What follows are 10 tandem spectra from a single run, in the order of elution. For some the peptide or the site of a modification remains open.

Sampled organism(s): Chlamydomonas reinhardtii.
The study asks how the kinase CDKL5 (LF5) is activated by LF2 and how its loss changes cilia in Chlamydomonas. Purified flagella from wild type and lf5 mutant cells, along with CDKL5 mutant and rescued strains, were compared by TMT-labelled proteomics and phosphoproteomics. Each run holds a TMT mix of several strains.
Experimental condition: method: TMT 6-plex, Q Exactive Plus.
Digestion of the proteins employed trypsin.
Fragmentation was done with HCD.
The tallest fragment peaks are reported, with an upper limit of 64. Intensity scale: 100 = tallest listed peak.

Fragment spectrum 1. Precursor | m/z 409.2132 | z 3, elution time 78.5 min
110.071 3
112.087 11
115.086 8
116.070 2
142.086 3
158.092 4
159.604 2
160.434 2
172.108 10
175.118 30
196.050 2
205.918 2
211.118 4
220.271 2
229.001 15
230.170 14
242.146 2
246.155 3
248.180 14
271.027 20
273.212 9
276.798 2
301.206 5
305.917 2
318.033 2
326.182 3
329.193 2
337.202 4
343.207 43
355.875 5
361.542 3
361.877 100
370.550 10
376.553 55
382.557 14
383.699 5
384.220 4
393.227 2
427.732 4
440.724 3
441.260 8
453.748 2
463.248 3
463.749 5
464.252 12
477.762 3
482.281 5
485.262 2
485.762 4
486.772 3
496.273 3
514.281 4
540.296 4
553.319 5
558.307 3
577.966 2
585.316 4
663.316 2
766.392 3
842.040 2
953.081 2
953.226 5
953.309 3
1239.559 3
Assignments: 175.118 -> y1 +R, 246.155 -> y2 +A, 343.207 -> y3 +P, 172.108 -> y3 2+, 329.193 -> y6 2+ +SAR, 301.206 -> b1 +(tmt)-A, 158.092 -> y1-NH3, 326.182 -> y3-NH3, 482.281 -> y4-NH3, 553.319 -> y5-NH3, 558.307 -> b4-H3PO4, 393.227 -> b6-H3PO4 2+, 273.212 -> a1, 376.553 -> parent-H3PO4 3+, 112.087 -> R-NH3 immonium, 230.170 -> tag ion
Assignment: (tmt)-ATS(ph)SARPAR [toss-up] / (tmt)-AT(ph)SSARPAR [toss-up]

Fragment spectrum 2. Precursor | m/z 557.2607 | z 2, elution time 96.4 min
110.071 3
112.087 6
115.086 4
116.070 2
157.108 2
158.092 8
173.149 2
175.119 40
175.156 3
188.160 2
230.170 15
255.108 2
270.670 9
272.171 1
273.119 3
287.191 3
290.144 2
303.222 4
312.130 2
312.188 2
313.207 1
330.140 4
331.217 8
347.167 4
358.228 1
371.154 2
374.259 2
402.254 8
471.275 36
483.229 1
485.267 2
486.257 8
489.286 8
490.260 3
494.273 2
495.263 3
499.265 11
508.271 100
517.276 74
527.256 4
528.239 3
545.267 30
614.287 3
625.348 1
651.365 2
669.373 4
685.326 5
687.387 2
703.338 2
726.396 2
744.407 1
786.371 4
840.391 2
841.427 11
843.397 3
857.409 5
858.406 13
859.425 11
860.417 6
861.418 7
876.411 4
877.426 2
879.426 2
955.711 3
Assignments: 175.119 -> y1 +R, 290.144 -> y2 +D, 347.167 -> y3 +G, 545.267 -> y5 +PT, 331.217 -> b1 +(tmt)-T, 402.254 -> b2 +A, 157.108 -> y1-H2O, 158.092 -> y1-NH3, 273.119 -> y2-NH3, 330.140 -> y3-NH3, 527.256 -> y5-H2O, 528.239 -> y5-NH3, 614.287 -> y6-H3PO4, 685.326 -> y7-H3PO4, 471.275 -> b3-H3PO4, 669.373 -> b5-H3PO4, 726.396 -> b6-H3PO4, 841.427 -> b7-H3PO4, 303.222 -> a1, 374.259 -> a2, 508.271 -> parent-H3PO4 2+, 371.154 -> int PTGD, 112.087 -> R-NH3 immonium, 230.170 -> tag ion
Assignment: (tmt)-TAS(ph)PTGDR [near certain]

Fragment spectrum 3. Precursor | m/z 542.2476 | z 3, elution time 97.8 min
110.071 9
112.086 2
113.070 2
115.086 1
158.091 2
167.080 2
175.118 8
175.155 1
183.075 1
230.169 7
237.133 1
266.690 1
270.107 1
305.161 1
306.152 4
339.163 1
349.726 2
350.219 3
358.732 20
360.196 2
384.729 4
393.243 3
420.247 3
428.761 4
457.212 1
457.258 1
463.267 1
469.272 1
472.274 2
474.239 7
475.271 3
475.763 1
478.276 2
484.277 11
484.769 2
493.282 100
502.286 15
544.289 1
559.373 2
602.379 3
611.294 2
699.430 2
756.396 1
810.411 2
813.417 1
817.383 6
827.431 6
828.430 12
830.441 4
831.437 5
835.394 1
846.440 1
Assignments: 175.118 -> y1 +R, 360.196 -> y4 +AGG, 474.239 -> y5 +N, 611.294 -> y6 +H, 306.152 -> y6 2+, 475.271 -> b3 +(tmt)-TGS, 158.091 -> y1-NH3, 457.212 -> y5-NH3, 457.258 -> b3-H2O, 544.289 -> b4-H3PO4, 817.383 -> b7-H3PO4, 110.071 -> H immonium, 112.086 -> R-NH3 immonium, 230.169 -> tag ion
Assignment: (tmt)-TGSS(ph)TGDVHNAGGR [toss-up] / (tmt)-TGSST(ph)GDVHNAGGR [long shot] / (tmt)-TGS(ph)STGDVHNAGGR [long shot] / (tmt)-T(ph)GSSTGDVHNAGGR [long shot]

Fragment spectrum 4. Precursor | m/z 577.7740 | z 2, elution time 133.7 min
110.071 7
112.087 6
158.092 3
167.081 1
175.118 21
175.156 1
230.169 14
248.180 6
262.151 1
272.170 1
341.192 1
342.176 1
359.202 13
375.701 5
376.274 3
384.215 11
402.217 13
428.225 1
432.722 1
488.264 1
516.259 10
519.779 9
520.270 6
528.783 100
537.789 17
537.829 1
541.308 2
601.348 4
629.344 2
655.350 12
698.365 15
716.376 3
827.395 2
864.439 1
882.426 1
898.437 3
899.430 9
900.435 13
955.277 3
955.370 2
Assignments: 175.118 -> y1 +R, 262.151 -> y2 +S, 359.202 -> y3 +P, 402.217 -> b2 +(tmt)-GD, 516.259 -> b3 +N, 629.344 -> b4 +L, 158.092 -> y1-NH3, 341.192 -> y3-H2O, 342.176 -> y3-NH3, 428.225 -> y4-H3PO4, 541.308 -> y5-H3PO4, 655.350 -> y6-H3PO4, 698.365 -> b5-H3PO4, 488.264 -> a3, 601.348 -> a4, 528.783 -> parent-H3PO4 2+, 112.087 -> R-NH3 immonium, 230.169 -> tag ion
Assignment: (tmt)-GDNLS(ph)PSR [near certain]

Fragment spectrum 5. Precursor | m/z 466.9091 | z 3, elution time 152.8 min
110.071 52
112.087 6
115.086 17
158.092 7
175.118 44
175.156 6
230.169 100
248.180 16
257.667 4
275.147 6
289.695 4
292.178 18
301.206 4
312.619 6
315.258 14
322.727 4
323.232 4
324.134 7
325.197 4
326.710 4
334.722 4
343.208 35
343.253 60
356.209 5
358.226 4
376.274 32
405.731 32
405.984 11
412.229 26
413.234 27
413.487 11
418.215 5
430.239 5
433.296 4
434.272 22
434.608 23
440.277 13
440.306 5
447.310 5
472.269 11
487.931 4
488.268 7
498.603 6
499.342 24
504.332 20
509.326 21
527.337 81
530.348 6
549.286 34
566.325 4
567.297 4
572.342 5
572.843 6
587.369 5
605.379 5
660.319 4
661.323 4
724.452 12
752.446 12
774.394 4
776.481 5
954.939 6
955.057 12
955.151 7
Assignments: 175.118 -> y1 +R, 343.208 -> y3 +PA, 324.134 -> y5 2+ +HS(ph), 343.253 -> b1 +(tmt)-L, 440.306 -> b2 +P, 527.337 -> b3 +S, 752.446 -> b5 +PQ, 158.092 -> y1-NH3, 325.197 -> y3-H2O, 412.229 -> y4-H3PO4, 549.286 -> y5-H3PO4, 275.147 -> y5-H3PO4 2+, 774.394 -> y7-H3PO4, 509.326 -> b3-H2O, 315.258 -> a1, 499.342 -> a3, 724.452 -> a5, 110.071 -> H immonium, 112.087 -> R-NH3 immonium, 230.169 -> tag ion
Assignment: (tmt)-LPSPQHS(ph)PAR [near certain]

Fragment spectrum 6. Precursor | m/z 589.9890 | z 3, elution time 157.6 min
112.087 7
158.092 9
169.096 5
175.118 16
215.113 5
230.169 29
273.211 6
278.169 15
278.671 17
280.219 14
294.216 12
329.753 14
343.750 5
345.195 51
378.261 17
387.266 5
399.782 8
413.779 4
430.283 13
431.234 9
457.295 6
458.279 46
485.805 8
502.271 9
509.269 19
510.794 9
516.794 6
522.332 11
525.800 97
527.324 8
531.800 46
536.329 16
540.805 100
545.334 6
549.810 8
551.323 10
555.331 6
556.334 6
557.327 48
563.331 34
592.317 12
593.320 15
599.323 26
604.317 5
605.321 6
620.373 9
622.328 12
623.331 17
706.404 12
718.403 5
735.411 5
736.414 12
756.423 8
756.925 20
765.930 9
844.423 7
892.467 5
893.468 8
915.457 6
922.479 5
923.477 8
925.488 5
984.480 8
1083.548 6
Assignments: 175.118 -> y1 +R, 431.234 -> y5, 502.271 -> y6 +A, 599.323 -> y7 +P, 844.423 -> y10 +SGT, 915.457 -> y11 +A, 294.216 -> b1 2+ +(tmt)-K(tmt), 343.750 -> b2 2+ +V, 158.092 -> y1-NH3, 215.113 -> y2-NH3, 984.480 -> y12-H3PO4, 1083.548 -> y13-H3PO4, 378.261 -> b3-H3PO4 2+, 413.779 -> b4-H3PO4 2+, 457.295 -> b5-H3PO4 2+, 485.805 -> b6-H3PO4 2+, 536.329 -> b7-H3PO4 2+, 620.373 -> b9-H3PO4 2+, 557.327 -> parent-H3PO4 3+, 112.087 -> R-NH3 immonium, 230.169 -> tag ion
Assignment: (tmt)-K(tmt)VS(ph)ASGTPAAGAGR [near certain]

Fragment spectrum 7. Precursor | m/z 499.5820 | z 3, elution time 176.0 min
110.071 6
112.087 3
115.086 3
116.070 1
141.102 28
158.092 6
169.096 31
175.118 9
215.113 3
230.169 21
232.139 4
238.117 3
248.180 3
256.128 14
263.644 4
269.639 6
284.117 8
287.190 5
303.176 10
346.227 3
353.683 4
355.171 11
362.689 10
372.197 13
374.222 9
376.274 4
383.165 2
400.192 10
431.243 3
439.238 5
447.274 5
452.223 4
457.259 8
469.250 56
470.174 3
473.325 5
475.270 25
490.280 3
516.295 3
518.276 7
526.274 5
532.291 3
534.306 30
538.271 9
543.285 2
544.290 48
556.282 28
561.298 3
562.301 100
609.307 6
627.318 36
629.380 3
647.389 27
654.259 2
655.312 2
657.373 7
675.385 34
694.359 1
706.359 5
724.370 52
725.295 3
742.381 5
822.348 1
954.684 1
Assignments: 175.118 -> y1 +R, 232.139 -> y2 +G, 303.176 -> y3 +A, 470.174 -> y4 +S(ph), 284.117 -> y5 2+ +P, 654.259 -> y6 +S, 725.295 -> y7 +A, 822.348 -> y8 +P, 287.190 -> b1 +(tmt)-G, 374.222 -> b2 +S, 475.270 -> b3 +T, 562.301 -> b4 +S, 675.385 -> b5 +L, 158.092 -> y1-NH3, 215.113 -> y2-NH3, 372.197 -> y4-H3PO4, 469.250 -> y5-H3PO4, 556.282 -> y6-H3PO4, 627.318 -> y7-H3PO4, 724.370 -> y8-H3PO4, 362.689 -> y8-H3PO4 2+, 457.259 -> b3-H2O, 544.290 -> b4-H2O, 657.373 -> b5-H2O, 346.227 -> a2, 447.274 -> a3, 534.306 -> a4, 647.389 -> a5, 141.102 -> int PA-CO, 169.096 -> int PA, 238.117 -> int PAS-H2O, 256.128 -> int PAS, 112.087 -> R-NH3 immonium, 230.169 -> tag ion
Assignment: (tmt)-GSTSLPASPS(ph)AGR [near certain]

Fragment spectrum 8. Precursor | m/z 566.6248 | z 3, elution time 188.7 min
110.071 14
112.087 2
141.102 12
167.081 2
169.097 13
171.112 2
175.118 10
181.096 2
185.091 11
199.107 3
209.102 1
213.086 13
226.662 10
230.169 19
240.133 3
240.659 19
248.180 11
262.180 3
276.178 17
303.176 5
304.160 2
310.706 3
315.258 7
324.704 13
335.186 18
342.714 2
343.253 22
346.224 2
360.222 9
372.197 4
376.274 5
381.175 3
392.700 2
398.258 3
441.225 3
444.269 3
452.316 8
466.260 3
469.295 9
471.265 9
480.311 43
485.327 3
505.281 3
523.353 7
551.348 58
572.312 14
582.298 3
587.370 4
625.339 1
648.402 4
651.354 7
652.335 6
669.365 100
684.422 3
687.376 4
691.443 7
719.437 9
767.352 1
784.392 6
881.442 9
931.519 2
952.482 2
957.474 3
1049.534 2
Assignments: 175.118 -> y1 +R, 303.176 -> y2 +Q, 343.253 -> b1 +(tmt)-L, 480.311 -> b2 +H, 240.659 -> b2 2+, 551.348 -> b3 +A, 276.178 -> b3 2+, 648.402 -> b4 +P, 324.704 -> b4 2+, 719.437 -> b5 +A, 360.222 -> b5 2+, 931.519 -> b7 +PD, 466.260 -> b7 2+, 372.197 -> y3-H3PO4, 471.265 -> y4-H3PO4, 572.312 -> y5-H3PO4, 669.365 -> y6-H3PO4, 335.186 -> y6-H3PO4 2+, 784.392 -> y7-H3PO4, 392.700 -> y7-H3PO4 2+, 881.442 -> y8-H3PO4, 441.225 -> y8-H3PO4 2+, 952.482 -> y9-H3PO4, 1049.534 -> y10-H3PO4, 315.258 -> a1, 452.316 -> a2, 523.353 -> a3, 691.443 -> a5, 141.102 -> int AP-CO, 169.097 -> int AP, 171.112 -> int PT-CO, 181.096 -> int PT-H2O, 185.091 -> int PD-CO, 199.107 -> int PT, 209.102 -> int HA, 213.086 -> int PD, 240.133 -> int APA, 381.175 -> int PAPD, 110.071 -> H immonium, 112.087 -> R-NH3 immonium, 230.169 -> tag ion
Assignment: (tmt)-LHAPAPDPTVS(ph)QR [near certain]

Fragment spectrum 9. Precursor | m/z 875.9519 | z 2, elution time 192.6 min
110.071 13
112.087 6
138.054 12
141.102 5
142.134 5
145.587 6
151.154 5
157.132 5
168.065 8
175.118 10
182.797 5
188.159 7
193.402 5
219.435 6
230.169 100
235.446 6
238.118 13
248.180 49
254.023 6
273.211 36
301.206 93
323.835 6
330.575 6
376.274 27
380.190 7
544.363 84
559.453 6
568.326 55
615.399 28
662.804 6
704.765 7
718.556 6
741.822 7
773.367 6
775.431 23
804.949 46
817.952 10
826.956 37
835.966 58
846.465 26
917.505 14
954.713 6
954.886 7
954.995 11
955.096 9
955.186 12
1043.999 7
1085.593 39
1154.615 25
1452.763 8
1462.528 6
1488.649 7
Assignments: 376.274 -> y1 +K(tmt), 544.363 -> y3 +PA, 615.399 -> y4 +A, 775.431 -> y5 +C(cam), 846.465 -> y6 +A, 917.505 -> y7 +A, 1085.593 -> y9 +PA, 301.206 -> b1 +(tmt)-A, 1154.615 -> y10-H3PO4, 568.326 -> b4-H3PO4, 273.211 -> a1, 826.956 -> parent-H3PO4 2+, 230.169 -> tag ion
Assignment: (tmt)-APTS(ph)PAAAC(cam)APAK(tmt) [near certain]

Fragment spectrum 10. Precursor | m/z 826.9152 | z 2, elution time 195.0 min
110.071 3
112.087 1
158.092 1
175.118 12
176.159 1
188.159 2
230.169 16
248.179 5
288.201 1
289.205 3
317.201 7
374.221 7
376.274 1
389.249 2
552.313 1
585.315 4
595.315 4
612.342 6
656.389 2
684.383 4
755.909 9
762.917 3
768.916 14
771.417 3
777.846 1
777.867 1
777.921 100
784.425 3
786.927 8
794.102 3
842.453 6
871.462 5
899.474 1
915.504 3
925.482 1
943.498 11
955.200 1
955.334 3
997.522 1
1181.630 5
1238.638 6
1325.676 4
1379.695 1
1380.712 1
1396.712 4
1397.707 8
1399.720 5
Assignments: 175.118 -> y1 +R, 288.201 -> y2 +I, 389.249 -> y3 +T, 317.201 -> b1 +(tmt)-S, 374.221 -> b2 +G, 585.315 -> b5 +PGG, 684.383 -> b6 +V, 771.417 -> b7 +S, 842.453 -> b8 +A, 943.498 -> b9 +T, 158.092 -> y1-NH3, 612.342 -> y6-H3PO4, 784.425 -> y8-H3PO4, 871.462 -> y9-H3PO4, 1181.630 -> y13-H3PO4, 1238.638 -> y14-H3PO4, 925.482 -> b9-H2O, 1380.712 -> b14-H3PO4, 289.205 -> a1, 656.389 -> a6, 915.504 -> a9, 777.921 -> parent-H3PO4 2+, 112.087 -> R-NH3 immonium, 230.169 -> tag ion
Assignment: (tmt)-SGPGGVSATPGS(ph)TIR [very likely]